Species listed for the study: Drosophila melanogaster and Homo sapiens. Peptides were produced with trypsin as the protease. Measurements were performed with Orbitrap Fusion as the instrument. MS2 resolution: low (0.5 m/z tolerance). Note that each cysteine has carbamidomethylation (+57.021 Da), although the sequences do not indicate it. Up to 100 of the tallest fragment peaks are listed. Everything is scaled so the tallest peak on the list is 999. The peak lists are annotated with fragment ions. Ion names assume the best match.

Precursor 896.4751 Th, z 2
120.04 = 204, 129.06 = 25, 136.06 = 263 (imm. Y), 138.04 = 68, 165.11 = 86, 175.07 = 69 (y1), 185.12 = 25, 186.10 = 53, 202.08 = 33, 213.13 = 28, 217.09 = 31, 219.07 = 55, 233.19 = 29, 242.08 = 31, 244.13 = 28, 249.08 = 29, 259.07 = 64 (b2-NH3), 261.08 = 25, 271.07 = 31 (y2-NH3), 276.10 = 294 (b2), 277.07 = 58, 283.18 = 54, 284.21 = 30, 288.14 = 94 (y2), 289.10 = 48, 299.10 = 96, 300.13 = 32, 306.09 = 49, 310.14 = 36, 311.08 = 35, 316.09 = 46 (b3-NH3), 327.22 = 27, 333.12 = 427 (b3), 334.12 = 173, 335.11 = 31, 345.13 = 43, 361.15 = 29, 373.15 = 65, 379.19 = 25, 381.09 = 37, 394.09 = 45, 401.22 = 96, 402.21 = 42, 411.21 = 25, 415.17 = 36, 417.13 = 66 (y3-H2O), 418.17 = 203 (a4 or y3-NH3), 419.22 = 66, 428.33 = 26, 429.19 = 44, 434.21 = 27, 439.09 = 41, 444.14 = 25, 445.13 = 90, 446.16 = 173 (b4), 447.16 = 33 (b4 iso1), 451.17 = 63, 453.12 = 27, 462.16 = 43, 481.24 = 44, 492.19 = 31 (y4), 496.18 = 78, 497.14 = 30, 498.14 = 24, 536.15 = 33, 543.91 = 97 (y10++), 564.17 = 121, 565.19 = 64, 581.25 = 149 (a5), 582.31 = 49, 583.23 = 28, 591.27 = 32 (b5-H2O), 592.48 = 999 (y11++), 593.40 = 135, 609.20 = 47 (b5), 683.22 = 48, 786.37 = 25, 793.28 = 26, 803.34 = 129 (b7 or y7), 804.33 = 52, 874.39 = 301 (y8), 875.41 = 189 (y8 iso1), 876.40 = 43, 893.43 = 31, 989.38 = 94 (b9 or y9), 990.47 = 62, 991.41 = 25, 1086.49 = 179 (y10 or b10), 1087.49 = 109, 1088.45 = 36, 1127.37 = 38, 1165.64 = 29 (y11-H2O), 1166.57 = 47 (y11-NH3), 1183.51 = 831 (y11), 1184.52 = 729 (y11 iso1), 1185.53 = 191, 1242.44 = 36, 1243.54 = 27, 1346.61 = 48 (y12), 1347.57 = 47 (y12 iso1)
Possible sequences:
1. FQGLYPPDAPTLGFIR (98%)
Modifications: none | Precursor error: +0.1 ppm | Share of listed intensity explained: 61% | Source protein: DNA repair protein complementing XP-C cells homolog (Xpc, Q24595) | Organism: Drosophila melanogaster | Precursor neutral mass: 1790.936 Da